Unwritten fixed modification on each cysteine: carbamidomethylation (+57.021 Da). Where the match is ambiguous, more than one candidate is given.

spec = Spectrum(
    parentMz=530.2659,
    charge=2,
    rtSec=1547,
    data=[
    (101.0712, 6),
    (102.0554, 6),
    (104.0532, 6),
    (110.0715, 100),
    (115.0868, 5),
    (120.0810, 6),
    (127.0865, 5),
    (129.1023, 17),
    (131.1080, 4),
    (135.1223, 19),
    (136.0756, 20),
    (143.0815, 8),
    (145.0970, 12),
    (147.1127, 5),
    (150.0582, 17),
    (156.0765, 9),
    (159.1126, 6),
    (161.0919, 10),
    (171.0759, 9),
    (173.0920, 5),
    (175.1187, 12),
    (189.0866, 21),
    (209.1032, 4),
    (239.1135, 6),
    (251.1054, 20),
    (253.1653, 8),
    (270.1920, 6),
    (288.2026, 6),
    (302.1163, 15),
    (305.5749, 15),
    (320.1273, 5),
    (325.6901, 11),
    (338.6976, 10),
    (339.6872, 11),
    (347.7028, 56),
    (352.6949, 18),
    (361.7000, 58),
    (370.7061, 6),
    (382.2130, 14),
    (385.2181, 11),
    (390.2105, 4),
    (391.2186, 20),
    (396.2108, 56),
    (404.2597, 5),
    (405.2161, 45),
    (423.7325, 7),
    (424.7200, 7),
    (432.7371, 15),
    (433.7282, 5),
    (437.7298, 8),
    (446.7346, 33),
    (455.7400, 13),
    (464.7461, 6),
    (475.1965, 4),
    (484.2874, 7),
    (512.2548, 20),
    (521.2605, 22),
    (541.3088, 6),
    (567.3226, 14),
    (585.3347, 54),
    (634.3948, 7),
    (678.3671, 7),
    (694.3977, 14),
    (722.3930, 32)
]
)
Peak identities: 104.0532 is imm(M), 110.0715 is imm(H), 150.0582 is y1+, 161.0919 is internal-ST-CO, 171.0759 is internal-ST-H2O, 189.0866 is internal-ST, 239.1135 is internal-TH, 251.1054 is y2+, 253.1653 is b2-NH3+, 270.1920 is b2+, 320.1273 is y3-H2O+, 352.6949 is b6-H2O++, 361.7000 is b6++, 385.2181 is b3+, 396.2108 is b7-H2O++, 405.2161 is b7++, 446.7346 is b8-H2O++, 455.7400 is b8++, 475.1965 is y4+, 484.2874 is b4+, 521.2605 is parent-H2O++, 567.3226 is b5-H2O+, 585.3347 is b5+, 694.3977 is a6+, 722.3930 is b6+
Proposed sequence: LRDVTHSTM
P(correct): 0.99
Alternatives: none
Mods: none; Monoisotopic mass: 1058.5179 Da; Mass error: -0.6 ppm; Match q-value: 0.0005; Protein match: Collagen alpha-1(XII) chain (Col12a1, Q60847); Residues: 1574-1582; Organism: Mus musculus; Measured neutral mass: 1058.517 Da; Cleavage: one end was not made by the enzyme; Residues the ladder does not order: L1-R2

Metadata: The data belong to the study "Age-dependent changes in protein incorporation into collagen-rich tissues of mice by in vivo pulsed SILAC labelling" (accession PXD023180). Sample source (organism): Mus musculus. Sample details: treatment: pulsed SILAC heavy lysine diet. Digestion was done with trypsin. Ion dissociation was performed by HCD.